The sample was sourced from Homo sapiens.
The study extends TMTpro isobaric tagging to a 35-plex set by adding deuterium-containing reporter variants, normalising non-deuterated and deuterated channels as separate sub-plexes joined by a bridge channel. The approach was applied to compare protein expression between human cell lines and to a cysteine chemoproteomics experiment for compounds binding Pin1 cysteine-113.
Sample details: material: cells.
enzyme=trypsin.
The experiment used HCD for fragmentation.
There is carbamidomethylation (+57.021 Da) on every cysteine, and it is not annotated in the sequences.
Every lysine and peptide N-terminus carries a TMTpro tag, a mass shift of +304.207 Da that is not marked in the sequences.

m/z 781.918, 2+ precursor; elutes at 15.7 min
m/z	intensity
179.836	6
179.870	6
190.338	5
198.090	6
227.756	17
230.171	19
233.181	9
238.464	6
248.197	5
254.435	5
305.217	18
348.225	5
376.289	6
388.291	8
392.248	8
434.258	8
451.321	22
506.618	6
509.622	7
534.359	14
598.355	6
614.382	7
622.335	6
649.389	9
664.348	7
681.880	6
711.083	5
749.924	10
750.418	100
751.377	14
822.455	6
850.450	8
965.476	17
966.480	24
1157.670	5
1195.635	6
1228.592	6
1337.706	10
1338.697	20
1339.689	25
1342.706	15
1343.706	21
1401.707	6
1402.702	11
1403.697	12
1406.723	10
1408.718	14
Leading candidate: STEEVDM(ox)K
Certainty: good
Other candidates: none found
Mods: oxidation on M7
Chemical formula: C53[13C]14H113N11[15N]4O24S
Matched intensity: 22%
Bonds covered: 6 of 7
Residues whose order the peaks leave open: T2-E3
Peaks accounted for:
cleaved tag 305.217
b1 392.248
y1 451.321
y2-64 534.359
y2 598.355
b3 622.335
y3-64 649.389
b4 751.377
a5 822.455
b5 850.450
b6 965.476